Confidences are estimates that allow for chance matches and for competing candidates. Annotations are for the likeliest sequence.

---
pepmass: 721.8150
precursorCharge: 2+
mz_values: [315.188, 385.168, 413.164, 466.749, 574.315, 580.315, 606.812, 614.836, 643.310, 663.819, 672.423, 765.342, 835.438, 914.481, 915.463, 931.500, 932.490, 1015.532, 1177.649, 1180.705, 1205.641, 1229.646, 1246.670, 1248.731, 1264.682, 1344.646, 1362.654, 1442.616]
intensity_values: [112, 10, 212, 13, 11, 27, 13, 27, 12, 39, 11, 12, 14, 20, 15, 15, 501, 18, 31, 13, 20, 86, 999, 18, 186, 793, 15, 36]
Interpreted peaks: y9 at 932.49, b3-H3PO4 at 413.16, parent at 1442.62, y11-H3PO4 at 1177.65, y5 at 580.32, y9-H2O at 914.48, y10-H3PO4 at 1015.53, y9-NH3 at 915.46, y8 at 835.44, y9^2+ at 466.75, b7-H3PO4 at 765.34
Leading candidate: S[+79.9663]R[+6.0201]T[+79.9663]PPSAPSQSR[+6.0201] 90%
Mods: phosphorylation on S1, a heavy SILAC label on R2, phosphorylation on T3 and a heavy SILAC label on R12
Chemical formula: C39[13C]12H89N19O25P2
Calculated monoisotopic mass: 1441.6155 Da
Error: -0.0 ppm
Matched intensity: 27%
Bond coverage: 3 of 11
Source protein: Serine/arginine repetitive matrix protein 2 (SRRM2, Q9UQ35)
Location: 2407-2418
Organism: Homo sapiens
Precursor neutral mass: 1441.615 Da

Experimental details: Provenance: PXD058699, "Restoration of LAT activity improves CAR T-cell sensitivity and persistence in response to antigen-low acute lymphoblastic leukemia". This one is from Homo sapiens. Digestion enzyme: trypsin. The instrument in this experiment was Q Exactive HF-X. Charge deconvolution was applied to those fragments whose charge was readable.